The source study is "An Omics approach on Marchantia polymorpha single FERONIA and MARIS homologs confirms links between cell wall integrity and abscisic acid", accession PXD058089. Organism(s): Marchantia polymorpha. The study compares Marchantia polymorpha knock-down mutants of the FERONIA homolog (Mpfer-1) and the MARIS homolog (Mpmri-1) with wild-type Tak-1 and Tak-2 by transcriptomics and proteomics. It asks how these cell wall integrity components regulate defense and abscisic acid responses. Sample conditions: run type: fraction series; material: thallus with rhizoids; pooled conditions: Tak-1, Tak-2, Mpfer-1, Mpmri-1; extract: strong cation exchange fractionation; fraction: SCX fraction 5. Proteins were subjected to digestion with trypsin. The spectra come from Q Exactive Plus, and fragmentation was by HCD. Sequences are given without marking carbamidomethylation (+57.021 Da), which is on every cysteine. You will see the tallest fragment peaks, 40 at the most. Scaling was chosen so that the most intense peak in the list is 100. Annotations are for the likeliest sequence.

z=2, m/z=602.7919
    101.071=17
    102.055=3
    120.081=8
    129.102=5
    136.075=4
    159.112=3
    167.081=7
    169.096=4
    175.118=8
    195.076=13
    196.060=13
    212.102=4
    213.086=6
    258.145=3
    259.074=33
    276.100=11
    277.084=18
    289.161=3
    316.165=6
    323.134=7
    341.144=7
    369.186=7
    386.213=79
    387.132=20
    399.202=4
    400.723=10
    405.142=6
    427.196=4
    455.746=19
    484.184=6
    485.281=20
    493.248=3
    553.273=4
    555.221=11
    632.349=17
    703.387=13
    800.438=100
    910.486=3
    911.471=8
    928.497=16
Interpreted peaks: 101.071 immonium Q | 102.055 a1 | 120.081 immonium F | 169.096 PA internal | 175.118 y1 | 212.102 PGG internal | 213.086 b2-CH4SO | 259.074 b2-H2O | 276.100 M(+15.99)Q internal | 277.084 b2 | 289.161 y3 | 316.165 PAF internal | 341.144 b3-CH4SO | 369.186 y4-NH3 | 386.213 y4 | 387.132 b3-H2O | 400.723 y8++ | 405.142 b3 | 484.184 b4-H2O | 485.281 y5 | 555.221 b5-H2O | 632.349 y6 | 703.387 y7 | 800.438 y8 | 911.471 y9-NH3 | 928.497 y9
Rank 1: EM(+15.99)QPAFVPGGR (prob. 99%)
Mods: oxidation on M2; Chemical formula: C52H81N15O16S; Monoisotopic mass: 1203.5706 Da; Bonds covered: 8 of 10